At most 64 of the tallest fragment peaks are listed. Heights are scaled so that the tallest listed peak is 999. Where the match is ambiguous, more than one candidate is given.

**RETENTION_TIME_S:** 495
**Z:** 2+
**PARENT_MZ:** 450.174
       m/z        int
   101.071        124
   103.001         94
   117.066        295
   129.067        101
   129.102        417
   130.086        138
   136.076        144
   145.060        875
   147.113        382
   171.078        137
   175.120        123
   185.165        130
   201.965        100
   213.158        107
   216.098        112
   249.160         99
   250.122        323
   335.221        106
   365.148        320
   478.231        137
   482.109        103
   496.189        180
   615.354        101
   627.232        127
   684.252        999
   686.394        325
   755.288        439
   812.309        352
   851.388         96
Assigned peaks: {"y1 +K": 147.11, "y2 +C": 250.12, "y3 +D": 365.15, "y4 +M": 496.19, "y5 +M": 627.23, "y6 +G": 684.25, "y7 +A": 755.29, "y8 +G": 812.31, "b2 +SG": 145.06, "b3 +A": 216.10, "y1-H2O": 129.10, "y1-NH3": 130.09, "a2": 117.07, "internal GA-CO": 101.07, "internal GA": 129.07}
What it could be:
1. SGAGMMDCK, very strong, 99%
Chemical formula: C33H58N10O13S3; Calculated monoisotopic mass: 898.3347 Da; Share of listed intensity explained: 74%; Bond coverage: 8 of 8; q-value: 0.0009; Taxon: Eubacterium maltosivorans; Observed mass: 898.333 Da

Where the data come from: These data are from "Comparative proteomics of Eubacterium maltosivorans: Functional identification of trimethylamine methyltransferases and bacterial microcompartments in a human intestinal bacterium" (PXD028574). Species sampled: Eubacterium maltosivorans. Experimental condition: material: cells; medium: basal medium with 2.5 g/L peptone and 2.5 g/L yeast extract; time: late exponential phase. Enzyme used for proteolysis: trypsin. Fragmentation was carried out by HCD, with Orbitrap Exploris 480 as the instrument.